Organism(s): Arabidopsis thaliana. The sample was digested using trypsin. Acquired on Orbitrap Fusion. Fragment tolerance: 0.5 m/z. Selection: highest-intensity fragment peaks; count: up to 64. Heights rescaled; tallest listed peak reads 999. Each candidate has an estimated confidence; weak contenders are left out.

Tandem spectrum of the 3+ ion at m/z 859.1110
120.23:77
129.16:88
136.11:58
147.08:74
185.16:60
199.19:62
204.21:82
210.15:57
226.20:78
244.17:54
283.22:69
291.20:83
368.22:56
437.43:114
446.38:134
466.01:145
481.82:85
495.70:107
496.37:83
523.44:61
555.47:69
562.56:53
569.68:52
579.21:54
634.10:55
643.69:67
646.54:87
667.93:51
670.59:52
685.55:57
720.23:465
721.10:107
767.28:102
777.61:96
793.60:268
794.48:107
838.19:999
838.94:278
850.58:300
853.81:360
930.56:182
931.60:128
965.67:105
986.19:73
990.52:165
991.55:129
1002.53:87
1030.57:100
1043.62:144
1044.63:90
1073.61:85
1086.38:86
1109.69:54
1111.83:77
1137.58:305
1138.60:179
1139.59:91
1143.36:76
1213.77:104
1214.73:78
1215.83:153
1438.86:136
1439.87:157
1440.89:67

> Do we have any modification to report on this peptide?
Yes, as follows: oxidation on M8.

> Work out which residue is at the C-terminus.
Lysine (K).

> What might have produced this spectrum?
TLNRGDSM(ox)VFPQGLLHFQLNSGK
Estimated confidence: 0.99
Close rivals: none

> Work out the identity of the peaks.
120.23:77 F immonium
129.16:88 y1-H2O
136.11:58 ?
147.08:74 y1
185.16:60 ?
199.19:62 ?
204.21:82 y2
210.15:57 ?
226.20:78 ?
244.17:54 ?
283.22:69 ?
291.20:83 y3
368.22:56 ?
437.43:114 ?
446.38:134 b8++
466.01:145 y8++
481.82:85 ?
495.70:107 b9++
496.37:83 ?
523.44:61 ?
555.47:69 ?
562.56:53 y15+++
569.68:52 ?
579.21:54 ?
634.10:55 ?
643.69:67 ?
646.54:87 y6
667.93:51 ?
670.59:52 ?
685.55:57 ?
720.23:465 y13++
721.10:107 ?
767.28:102 b14++
777.61:96 ?
793.60:268 y14++ or y7
794.48:107 ?
838.19:999 ?
838.94:278 ?
850.58:300 ?
853.81:360 ?
930.56:182 y8
931.60:128 y8 isotope
965.67:105 b17++
986.19:73 ?
990.52:165 b9
991.55:129 b9 isotope
1002.53:87 ?
1030.57:100 ?
1043.62:144 y9
1044.63:90 y9 isotope
1073.61:85 ?
1086.38:86 b19++
1109.69:54 a10
1111.83:77 ?
1137.58:305 b10
1138.60:179 b10 isotope
1139.59:91 ?
1143.36:76 b20++
1213.77:104 y11
1214.73:78 y11 isotope
1215.83:153 ?
1438.86:136 y13
1439.87:157 ?
1440.89:67 ?